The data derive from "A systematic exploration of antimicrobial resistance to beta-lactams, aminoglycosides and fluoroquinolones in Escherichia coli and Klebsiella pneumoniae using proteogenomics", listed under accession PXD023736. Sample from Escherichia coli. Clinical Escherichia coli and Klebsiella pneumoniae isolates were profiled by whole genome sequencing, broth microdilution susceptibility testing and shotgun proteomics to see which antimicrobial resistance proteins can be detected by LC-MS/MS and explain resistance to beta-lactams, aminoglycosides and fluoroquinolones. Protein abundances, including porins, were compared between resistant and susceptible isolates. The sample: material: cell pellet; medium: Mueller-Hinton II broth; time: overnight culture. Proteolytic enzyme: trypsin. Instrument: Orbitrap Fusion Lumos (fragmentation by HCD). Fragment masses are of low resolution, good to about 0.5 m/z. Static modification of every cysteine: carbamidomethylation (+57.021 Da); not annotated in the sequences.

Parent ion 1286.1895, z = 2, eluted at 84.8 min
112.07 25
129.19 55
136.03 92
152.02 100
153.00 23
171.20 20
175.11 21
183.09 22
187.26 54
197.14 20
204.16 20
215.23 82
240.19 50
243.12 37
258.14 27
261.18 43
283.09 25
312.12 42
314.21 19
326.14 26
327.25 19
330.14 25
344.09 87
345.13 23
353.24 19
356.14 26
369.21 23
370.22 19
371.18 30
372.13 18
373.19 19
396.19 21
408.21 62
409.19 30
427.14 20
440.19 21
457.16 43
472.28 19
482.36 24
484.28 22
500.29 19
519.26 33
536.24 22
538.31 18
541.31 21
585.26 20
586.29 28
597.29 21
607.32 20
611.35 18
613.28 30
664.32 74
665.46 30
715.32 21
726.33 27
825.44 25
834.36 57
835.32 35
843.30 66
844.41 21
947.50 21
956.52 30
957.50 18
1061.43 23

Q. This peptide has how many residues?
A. Residues: 24.

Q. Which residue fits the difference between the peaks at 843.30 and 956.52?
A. The spacing of 113.22 matches leucine or isoleucine (L/I), whose residue mass is 113.08.

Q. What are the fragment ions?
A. 204.16: y2 | 261.18: y3 | 408.21: y4 | 536.24: y5 | 607.32: y6 | 664.32: y7 | 834.36: y9 | 947.50: y10 | 1061.43: y11 | 215.23: b2 | 344.09: b3 | 457.16: b4 | 586.29: b5 | 843.30: b7 | 956.52: b8 | 243.12: y3-H2O | 519.26: y5-NH3 | 197.14: b2-H2O | 326.14: b3-H2O | 825.44: b7-H2O | 665.46: y7 iso1 | 835.32: y9 iso1 | 844.41: b7 iso1 | 957.50: b8 iso1

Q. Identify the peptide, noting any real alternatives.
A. DVELEKELLIEAQNLGLGAQFGGK (0.99)

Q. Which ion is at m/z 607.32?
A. m/z 607.32 is assigned as y6, that is, the last 6 residues (AQFGGK), charge 1+.

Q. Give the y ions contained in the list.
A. y2, y3, y4, y5, y6, y7, y9, y10 and y11.

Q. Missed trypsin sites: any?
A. 1 skipped, after K6.